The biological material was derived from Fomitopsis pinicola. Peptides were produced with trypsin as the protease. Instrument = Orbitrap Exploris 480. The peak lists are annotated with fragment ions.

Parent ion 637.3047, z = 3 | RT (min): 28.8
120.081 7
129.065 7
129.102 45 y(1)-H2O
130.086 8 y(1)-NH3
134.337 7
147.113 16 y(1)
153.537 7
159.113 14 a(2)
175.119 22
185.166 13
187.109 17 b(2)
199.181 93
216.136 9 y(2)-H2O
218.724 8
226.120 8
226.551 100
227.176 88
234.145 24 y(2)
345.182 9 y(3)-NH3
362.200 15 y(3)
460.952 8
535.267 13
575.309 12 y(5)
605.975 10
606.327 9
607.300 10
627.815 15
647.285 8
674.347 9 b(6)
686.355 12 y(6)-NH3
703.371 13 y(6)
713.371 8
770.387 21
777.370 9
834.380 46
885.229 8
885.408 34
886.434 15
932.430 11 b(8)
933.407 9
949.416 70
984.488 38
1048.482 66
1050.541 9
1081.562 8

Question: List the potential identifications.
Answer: VSMKEVEEQM(+15.99)QNVQSK
Reliability: 0.98
Competing matches: none in contention

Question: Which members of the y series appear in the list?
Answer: y1, y2, y3, y5 and y6.